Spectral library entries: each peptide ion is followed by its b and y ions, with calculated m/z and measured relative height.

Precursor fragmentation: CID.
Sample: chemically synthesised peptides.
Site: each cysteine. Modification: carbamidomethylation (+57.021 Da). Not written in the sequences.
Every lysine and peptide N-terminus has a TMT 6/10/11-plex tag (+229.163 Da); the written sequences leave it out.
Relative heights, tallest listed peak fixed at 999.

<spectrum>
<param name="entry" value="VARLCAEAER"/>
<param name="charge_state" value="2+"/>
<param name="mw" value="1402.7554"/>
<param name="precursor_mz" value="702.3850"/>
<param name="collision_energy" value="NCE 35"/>
<mz>1229.651 1029.571 615.329 375.199 848.393 515.289 556.377 329.239 550.808 1100.608 400.276 735.309 900.529 450.768 504.241 538.269 415.249 575.278 502.751 1075.531 829.492 1004.494 304.162</mz>
<intensity>999 789 589 529 190 150 130 100 100 90 80 80 70 60 60 60 50 50 30 30 20 20 10</intensity>
<assignment>"b9" "b7" "b9 2+" "y3" "y7" "b7 2+" "b3" "b1" "b8 2+" "b8" "b2" "y6" "b6" "b6 2+" "y4" "y9 2+" "b5 2+" "y5" "y8 2+" "y9" "b5" "y8" "y2"</assignment>
</spectrum>

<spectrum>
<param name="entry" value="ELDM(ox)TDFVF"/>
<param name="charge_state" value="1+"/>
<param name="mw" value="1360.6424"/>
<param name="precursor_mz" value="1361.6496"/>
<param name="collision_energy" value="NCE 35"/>
<mz>1196.571 1097.502 950.434 587.324 472.297 734.359 835.407</mz>
<intensity>999 460 450 400 50 40 40</intensity>
<assignment>"b8" "b7" "b6" "b3" "b2" "b4" "b5"</assignment>
</spectrum>

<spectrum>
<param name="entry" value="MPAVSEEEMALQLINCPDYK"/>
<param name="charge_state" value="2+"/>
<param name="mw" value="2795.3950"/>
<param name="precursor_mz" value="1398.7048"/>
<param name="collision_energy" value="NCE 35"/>
<mz>539.339 751.419 1138.576 1251.661 1025.492 1658.833 1545.749 1304.606 1771.917 1102.529 1417.690 1492.803 1233.569 973.486 912.465 844.444 628.369 911.449 1379.719 1885.960 529.301 1563.840 715.401 1218.603 1694.881 847.944 746.905 782.424 1952.966 654.366 1085.024 1134.558 1170.077 1823.923</mz>
<intensity>999 839 839 819 719 559 539 460 420 410 370 330 320 300 260 250 240 210 200 190 170 170 140 110 70 60 50 50 50 40 40 40 40 30</intensity>
<assignment>"y2" "y4" "y7" "y8" "y6" "b13" "b12" "b10" "b14" "b8" "b11" "y10" "b9" "b7" "y13 2+" "b6" "b4" "y5" "y9" "b15" "b3" "y11" "b5" "y19 2+" "y12" "y12 2+" "y10 2+" "y11 2+" "y14" "y3" "y16 2+" "y17 2+" "y18 2+" "y13"</assignment>
</spectrum>

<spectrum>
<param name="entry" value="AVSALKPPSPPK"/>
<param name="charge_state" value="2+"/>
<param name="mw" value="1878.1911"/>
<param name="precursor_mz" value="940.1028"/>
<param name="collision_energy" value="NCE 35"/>
<mz>1028.687 851.519 570.381 1309.824 657.413 376.276 671.429 558.345 1208.777 754.466 473.328 487.308 790.003 1321.861 1479.930 400.276 604.892 655.416 740.469 1125.740 1392.898 301.207 514.847 661.434 696.953</mz>
<intensity>999 959 240 170 100 80 80 70 70 50 40 30 30 30 30 20 20 20 20 20 20 10 10 10 10</intensity>
<assignment>"b6" "y6" "y3" "b9" "y4" "y1" "b5" "b4" "y7" "y5" "y2" "b3" "y11 2+" "y8" "y10" "b2" "y7 2+" "b9 2+" "y10 2+" "b7" "y9" "b1" "b6 2+" "y8 2+" "y9 2+"</assignment>
</spectrum>

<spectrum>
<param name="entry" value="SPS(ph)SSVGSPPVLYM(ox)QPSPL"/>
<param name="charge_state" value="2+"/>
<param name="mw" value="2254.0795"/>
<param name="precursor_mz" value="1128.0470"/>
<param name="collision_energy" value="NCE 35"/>
<mz>1257.655 964.481 1291.613 998.439 1401.708 851.397 1404.697 1095.492 1842.855 688.333 854.386 413.239 911.407 1567.761 1344.687 1714.796 541.298 1160.602 1063.549 1500.777 414.255 668.285 755.317 1587.809 1938.892 1939.907</mz>
<intensity>999 470 340 290 230 190 140 110 110 90 80 70 70 70 60 60 50 50 40 30 20 20 20 20 20 20</intensity>
<assignment>"y11" "y8" "b11" "b8" "y13" "y7" "b12" "b9" "b15" "y6" "b6" "y4" "b7" "b13" "y12" "b14" "y5" "y10" "y9" "y14" "b2" "b4" "b5" "y15" "y18" "b16"</assignment>
</spectrum>

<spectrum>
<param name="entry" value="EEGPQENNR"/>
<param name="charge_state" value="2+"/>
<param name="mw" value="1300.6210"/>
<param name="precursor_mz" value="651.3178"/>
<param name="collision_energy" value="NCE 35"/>
<mz>814.380 488.255 899.431 545.277 403.205 359.213 770.388 943.423 1127.517 757.359 1013.474 532.247 660.306 266.627 289.162 407.694 472.215</mz>
<intensity>999 649 519 470 390 340 320 320 240 180 180 130 60 40 40 10 10</intensity>
<assignment>"y7" "b2" "b6" "b3" "y3" "b1" "b5" "y8" "b8" "y6" "b7" "y4" "y5" "y4 2+" "y2" "y7 2+" "y8 2+"</assignment>
</spectrum>